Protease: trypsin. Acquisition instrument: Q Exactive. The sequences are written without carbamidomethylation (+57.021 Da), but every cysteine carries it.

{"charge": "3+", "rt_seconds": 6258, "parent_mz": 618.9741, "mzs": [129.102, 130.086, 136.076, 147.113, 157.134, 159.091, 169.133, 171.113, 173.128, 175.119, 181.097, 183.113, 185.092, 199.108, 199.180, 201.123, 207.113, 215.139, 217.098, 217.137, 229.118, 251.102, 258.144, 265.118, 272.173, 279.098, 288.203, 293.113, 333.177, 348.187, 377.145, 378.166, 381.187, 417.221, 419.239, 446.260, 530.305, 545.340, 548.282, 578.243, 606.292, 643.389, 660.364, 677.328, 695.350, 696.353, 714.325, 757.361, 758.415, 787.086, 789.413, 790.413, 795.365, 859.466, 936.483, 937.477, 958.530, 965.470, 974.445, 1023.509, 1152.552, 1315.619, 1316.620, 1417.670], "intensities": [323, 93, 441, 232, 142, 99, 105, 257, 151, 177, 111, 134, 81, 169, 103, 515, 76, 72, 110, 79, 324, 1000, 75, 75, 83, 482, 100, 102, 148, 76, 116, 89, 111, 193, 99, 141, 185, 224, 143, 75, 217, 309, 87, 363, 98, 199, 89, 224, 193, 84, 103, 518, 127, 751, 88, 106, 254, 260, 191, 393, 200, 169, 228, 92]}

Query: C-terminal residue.
Residue: lysine (K).

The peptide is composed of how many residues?
Its length is 15 residues.

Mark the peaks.
129.10 (y1-H2O) | 130.09 (y1-NH3) | 136.08 (immonium Y) | 147.11 (y1) | 201.12 (a2) | 229.12 (b2) | 258.14 (y2-H2O) | 545.34 (y4) | 578.24 (int(PTYES)) | 660.36 (y5) | 757.36 (y12++) | 789.41 (y6) | 936.48 (y7) | 1023.51 (y8) | 1152.55 (y9) | 1315.62 (y10) | 1316.62 (y10 isotope)

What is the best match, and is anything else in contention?
LDLPTYESFEDLREK
ID confidence: firm
Alternative assignments: none in contention

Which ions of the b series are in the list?
b2.

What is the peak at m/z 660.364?
m/z 660.364: y5, the last 5 residues (DLREK), charge 1+.

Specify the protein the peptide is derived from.
E3 ubiquitin-protein ligase NEDD4-like (nedd4l, A0A8C4H7Y2), residues 1247 to 1261.